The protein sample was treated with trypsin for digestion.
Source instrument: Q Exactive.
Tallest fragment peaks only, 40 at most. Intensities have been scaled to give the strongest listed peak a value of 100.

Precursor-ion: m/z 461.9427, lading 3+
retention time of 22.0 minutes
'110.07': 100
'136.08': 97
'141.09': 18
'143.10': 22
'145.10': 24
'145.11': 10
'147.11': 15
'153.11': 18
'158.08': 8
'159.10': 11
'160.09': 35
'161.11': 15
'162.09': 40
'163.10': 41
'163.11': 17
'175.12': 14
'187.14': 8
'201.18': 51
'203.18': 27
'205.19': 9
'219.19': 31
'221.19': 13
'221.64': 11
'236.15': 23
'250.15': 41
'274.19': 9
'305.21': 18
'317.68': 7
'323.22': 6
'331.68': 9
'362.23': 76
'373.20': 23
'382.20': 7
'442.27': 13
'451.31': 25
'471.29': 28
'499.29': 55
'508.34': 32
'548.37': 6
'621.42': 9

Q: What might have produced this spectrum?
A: (itraq8)-GHYTIGK(itraq8)
Conf.: near certain, 99%

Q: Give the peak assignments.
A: 110.07 -> immonium H, 136.08 -> immonium Y, 362.23 -> b1, 499.29 -> b2, 250.15 -> b2²⁺, 508.34 -> y2, 471.29 -> a2, 451.31 -> y1, 373.20 -> b4-H2O²⁺, 305.21 -> cleaved tag, 621.42 -> y3, 331.68 -> b3²⁺, 382.20 -> b4²⁺

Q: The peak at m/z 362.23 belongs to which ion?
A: m/z 362.23 = b1; the first residue (G), charge 1+.

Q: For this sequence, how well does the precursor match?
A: The computed m/z is 461.9450; the error is therefore -5.0 ppm.